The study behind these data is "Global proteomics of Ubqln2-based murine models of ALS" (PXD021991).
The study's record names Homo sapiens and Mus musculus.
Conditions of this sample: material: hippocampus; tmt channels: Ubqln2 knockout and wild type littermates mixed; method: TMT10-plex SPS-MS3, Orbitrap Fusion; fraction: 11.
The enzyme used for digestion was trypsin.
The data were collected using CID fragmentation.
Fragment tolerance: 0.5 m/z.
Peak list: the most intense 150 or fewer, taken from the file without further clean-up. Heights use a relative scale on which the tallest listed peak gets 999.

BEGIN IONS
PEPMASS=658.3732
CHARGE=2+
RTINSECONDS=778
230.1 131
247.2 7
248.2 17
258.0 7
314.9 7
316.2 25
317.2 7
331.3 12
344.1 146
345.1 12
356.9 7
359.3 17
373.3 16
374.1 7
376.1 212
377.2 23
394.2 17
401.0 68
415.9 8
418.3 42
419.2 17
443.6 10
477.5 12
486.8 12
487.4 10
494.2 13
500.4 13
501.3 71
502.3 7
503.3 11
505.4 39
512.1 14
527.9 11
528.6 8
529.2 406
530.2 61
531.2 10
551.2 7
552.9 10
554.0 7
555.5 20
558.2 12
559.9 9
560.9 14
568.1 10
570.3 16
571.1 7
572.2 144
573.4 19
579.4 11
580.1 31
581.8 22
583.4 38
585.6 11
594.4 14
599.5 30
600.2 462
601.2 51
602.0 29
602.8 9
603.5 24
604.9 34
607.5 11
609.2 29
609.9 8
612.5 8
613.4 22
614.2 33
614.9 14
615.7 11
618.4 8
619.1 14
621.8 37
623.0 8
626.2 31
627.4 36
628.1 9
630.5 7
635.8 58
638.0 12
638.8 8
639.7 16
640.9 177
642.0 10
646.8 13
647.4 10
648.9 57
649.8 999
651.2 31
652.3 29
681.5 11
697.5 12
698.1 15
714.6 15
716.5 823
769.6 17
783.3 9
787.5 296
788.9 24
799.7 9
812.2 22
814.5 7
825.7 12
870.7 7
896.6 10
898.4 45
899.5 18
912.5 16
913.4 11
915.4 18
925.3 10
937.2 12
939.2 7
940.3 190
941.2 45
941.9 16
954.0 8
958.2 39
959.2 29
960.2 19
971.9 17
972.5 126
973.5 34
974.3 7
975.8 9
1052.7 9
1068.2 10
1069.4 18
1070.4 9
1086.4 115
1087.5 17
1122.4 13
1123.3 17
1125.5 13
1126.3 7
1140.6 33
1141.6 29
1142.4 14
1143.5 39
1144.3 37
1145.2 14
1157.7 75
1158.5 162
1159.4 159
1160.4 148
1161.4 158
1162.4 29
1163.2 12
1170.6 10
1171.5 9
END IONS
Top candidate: (tmt)-NGQAPNEK(tmt)
Certainty: 0.99
PTMs: a TMT 6/10/11-plex tag on the N-terminus and a TMT 6/10/11-plex tag on K8; Formula: C50[13C]8H96N14[15N]2O18; Mass error: +1.6 ppm; Backbone bonds with an ion: 6 of 7; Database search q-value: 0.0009; Order taken from the database: P5-N6
Marked peaks: 316.2 [a1+]; 344.1 [b1+]; 376.1 [y1+]; 377.2 [y1+ 13C]; 401.0 [b2+]; 501.3 [a3+]; 505.4 [y2+]; 529.2 [b3+]; 530.2 [b3+ 13C]; 572.2 [a4+]; 600.2 [b4+]; 716.5 [y4+]; 787.5 [y5+]; 898.4 [y6-NH3+]; 899.5 [y6-NH3+ 13C]; 940.3 [b7+]; 941.2 [b7+ 13C]; 972.5 [y7+]; 973.5 [y7+ 13C]